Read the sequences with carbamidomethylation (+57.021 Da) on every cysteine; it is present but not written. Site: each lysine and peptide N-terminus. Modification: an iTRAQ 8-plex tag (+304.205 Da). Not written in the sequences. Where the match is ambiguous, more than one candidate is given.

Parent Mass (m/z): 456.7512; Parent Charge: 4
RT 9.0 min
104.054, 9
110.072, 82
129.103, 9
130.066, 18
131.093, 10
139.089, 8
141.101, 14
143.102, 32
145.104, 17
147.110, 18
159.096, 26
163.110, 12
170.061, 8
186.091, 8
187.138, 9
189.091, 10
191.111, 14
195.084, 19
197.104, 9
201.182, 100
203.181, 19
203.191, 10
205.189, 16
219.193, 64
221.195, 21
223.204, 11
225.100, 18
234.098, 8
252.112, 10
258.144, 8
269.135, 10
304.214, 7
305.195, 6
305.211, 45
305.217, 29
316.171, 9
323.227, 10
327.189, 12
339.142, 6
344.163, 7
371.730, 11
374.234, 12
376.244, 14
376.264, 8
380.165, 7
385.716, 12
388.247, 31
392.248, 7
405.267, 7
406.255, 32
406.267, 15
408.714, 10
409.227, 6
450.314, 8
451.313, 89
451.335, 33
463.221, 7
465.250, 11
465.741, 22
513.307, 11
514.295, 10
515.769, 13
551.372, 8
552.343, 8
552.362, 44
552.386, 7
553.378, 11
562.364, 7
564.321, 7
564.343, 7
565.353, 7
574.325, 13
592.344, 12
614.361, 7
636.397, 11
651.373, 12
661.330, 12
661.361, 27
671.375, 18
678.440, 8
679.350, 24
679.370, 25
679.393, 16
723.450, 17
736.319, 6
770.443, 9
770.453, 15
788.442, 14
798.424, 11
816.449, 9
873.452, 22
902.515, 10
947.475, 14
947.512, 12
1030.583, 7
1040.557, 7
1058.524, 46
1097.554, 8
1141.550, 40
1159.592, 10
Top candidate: TWSHGGQTLTK
Probability: 0.99
Alternatives: none in contention
Error: -21.6 ppm; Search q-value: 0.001; Residues whose order the peaks leave open: none
Peak labels: 451.313 y1 | 110.072 imm H | 1058.524 b7 | 305.211 intact tag | 552.362 y2 | 1141.550 b8-H2O | 406.255 b1 | 661.361 b3-H2O | 679.370 b3 | 873.452 b5 | 465.741 b6++ | 574.325 b2-H2O | 651.373 a3 | 592.344 b2 | 798.424 b4-H2O | 1159.592 b8 | 408.714 b4++ | 564.321 y8-H2O++ | 564.343 a2 | 380.165 int HGGQ | 339.142 int SHGG

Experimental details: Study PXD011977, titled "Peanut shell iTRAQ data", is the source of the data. Organism(s): Arachis hypogaea. Conditions of this sample: run type: fraction series; material: shell; extract: high-pH reversed-phase peptide fraction; itraq channels: mixed treatment conditions. The digest was prepared with trypsin. Data acquired on TripleTOF 5600.